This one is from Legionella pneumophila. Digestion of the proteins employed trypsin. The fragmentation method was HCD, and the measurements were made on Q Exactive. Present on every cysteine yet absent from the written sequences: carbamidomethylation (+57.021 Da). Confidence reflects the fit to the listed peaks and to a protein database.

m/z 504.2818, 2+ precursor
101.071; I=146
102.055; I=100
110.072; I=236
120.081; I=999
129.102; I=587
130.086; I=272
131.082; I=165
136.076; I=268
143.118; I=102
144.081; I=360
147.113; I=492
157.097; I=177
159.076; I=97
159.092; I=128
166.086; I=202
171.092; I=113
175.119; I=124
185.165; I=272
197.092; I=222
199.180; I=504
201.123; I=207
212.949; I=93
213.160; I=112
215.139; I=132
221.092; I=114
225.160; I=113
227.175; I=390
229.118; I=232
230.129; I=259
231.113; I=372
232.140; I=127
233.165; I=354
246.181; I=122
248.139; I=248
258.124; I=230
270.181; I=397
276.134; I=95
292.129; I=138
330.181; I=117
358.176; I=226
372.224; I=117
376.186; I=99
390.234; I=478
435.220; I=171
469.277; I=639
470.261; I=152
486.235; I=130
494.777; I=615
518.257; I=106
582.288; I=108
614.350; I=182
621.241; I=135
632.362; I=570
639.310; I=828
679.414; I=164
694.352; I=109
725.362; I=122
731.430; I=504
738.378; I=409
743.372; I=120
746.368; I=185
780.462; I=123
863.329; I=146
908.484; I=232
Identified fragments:
120.08 immonium F
129.10 a2+
130.09 y1-NH3+
147.11 y1+
157.10 b2+
270.18 b3+
292.13 GFS internal
330.18 y4-H2O+
435.22 y5+
582.29 y6+
639.31 y7+
738.38 y8+
908.48 y10+
Top candidate: VGLVGFSGSGK
Reliability: confident
Mods: none
Elemental formula: C45H74N12O14
Monoisotopic mass: 1006.5447 Da
Precursor mass error: +4.3 ppm
Bond coverage: 7 of 10
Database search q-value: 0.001
Measured neutral mass: 1006.549 Da